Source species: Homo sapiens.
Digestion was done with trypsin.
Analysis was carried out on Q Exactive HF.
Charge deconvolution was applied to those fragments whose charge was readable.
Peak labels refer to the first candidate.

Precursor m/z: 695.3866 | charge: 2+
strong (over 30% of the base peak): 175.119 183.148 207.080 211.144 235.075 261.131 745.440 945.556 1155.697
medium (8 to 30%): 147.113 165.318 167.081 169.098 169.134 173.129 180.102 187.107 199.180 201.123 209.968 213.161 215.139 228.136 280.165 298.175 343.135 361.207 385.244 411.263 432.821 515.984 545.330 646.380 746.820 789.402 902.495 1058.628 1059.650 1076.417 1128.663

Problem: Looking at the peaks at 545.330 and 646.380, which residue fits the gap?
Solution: Gap 101.050: threonine (T), residue mass 101.048.

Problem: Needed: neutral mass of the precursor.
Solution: The expression (m/z − 1.00728) × 2 evaluates to 1388.759 Da.

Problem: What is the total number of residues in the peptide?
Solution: Its length is 13 residues.

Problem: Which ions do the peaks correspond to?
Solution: y1 147.113, a2 207.080, b2 235.075, internal SPL-H2O 280.165, internal SPL 298.175, y3 361.207, internal IVTA 385.244, y5 545.330, y6 646.380, y7 745.440, y9 945.556, y10 1058.628, y11 1155.697

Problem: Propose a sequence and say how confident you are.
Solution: M[Oxidation]SPLSIVTALVDK (almost certain, 99%)